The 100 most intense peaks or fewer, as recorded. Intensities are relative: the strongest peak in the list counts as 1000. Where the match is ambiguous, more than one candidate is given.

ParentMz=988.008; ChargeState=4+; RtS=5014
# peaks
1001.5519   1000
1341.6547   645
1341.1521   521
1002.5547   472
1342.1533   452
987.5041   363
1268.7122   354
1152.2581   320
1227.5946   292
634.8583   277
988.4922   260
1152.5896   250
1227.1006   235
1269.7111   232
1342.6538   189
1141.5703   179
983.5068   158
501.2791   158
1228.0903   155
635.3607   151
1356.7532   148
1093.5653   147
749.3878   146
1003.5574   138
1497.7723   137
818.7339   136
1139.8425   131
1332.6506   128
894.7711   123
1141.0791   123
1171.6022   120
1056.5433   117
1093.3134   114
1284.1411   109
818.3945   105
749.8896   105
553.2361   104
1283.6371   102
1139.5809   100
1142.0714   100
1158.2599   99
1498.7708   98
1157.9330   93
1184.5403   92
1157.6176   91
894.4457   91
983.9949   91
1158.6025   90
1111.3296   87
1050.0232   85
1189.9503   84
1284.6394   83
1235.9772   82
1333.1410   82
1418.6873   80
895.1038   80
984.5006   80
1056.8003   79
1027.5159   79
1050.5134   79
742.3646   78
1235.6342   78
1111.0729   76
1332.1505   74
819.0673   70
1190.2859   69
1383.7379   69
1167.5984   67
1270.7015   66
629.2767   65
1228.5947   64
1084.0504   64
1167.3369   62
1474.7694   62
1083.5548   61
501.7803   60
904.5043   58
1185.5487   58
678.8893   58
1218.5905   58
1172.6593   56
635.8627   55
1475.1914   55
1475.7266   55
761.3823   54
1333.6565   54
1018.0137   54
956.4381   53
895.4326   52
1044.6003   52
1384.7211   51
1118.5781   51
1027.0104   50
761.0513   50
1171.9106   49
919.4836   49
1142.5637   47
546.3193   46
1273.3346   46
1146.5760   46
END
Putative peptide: RFLELSKEDELHPELESLDGDLDPGLPSTEDVILK
Est. probability: 90%
Other possibilities: -
PTMs: none
Backbone bonds with an ion: 11 of 34
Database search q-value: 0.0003
From protein: ARF GTPase-activating protein GIT1 (Git1, Q68FF6)
Taxon: Mus musculus
Precursor neutral mass: 3948.003 Da
Annotation:
1001.55  y9
1341.65  b23++ iso1
1341.15  b23++
1002.55  y9 iso1
1342.15  b23++ iso2
1268.71  y12
1227.59  b21++ iso1
634.86  y12++
1227.10  b21++
1269.71  y12 iso1
1342.65  b23++ iso3
983.51  b16++
501.28  y9++
1228.09  b21++ iso2
635.36  y12++ iso1
749.39  b12++
1003.56  y9 iso2
1497.77  b12
818.73  b21+++ iso1
1332.65  b23-H2O++ iso1
1141.08  b19++
1284.14  b22++ iso1
818.39  b21+++
749.89  b12++ iso1
1283.64  b22++
1498.77  b12 iso1
894.45  b23+++
983.99  y19-NH3++
1284.64  b22++ iso2
1333.14  b23-H2O++ iso2
984.50  y19-NH3++ iso1
1027.52  b17++ iso1
1332.15  b23-H2O++
819.07  b21+++ iso2
1383.74  y13
629.28  internal PSTEDV
1228.59  b21++ iso3
1084.05  b18++ iso1
1083.55  b18++
501.78  y9++ iso1
904.50  y8
635.86  y12++ iso2
761.38  b19+++ iso1
1018.01  b17-H2O++
1118.58  b9
1027.01  b17++
761.05  b19+++

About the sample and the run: Material from Mus musculus was analysed. Recorded for this sample: strain: NRAS-mutated mouse melanoma cells; material: cultured melanoma cells; medium: HAM F-12 with 10% fetal bovine serum; extract: anti-ARAF immunoprecipitation, on-bead tryptic digest. Digestion was done with trypsin. Instrument used: Q Exactive HF-X. Fragmentation used: HCD.